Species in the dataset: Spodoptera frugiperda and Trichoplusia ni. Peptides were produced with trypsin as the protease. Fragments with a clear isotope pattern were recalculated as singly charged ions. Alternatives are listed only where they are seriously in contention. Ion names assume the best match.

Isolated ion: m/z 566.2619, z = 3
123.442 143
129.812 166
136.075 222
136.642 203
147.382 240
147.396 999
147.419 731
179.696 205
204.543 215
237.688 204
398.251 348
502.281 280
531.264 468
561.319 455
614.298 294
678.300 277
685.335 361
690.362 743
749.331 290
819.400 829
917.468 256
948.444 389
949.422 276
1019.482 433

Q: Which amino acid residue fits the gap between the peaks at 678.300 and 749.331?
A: The peaks are 71.031 apart, matching alanine (A) with residue mass 71.037.

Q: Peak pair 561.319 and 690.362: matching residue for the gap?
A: Gap of 129.043 observed, consistent with residue mass 129.043 for glutamate (E).

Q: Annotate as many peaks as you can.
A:
- 531.26: y4+
- 678.30: y5+
- 749.33: y6+
- 398.25: b3+
- 561.32: b4+
- 690.36: b5+
- 819.40: b6+
- 948.44: b7+
- 1019.48: b8+
- 614.30: y5-CH4SO+
- 685.34: y6-CH4SO+
- 136.08: imm Y

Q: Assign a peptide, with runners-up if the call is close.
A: RQLYEEEAM[Oxidation]NNQR
Confidence in the match: confident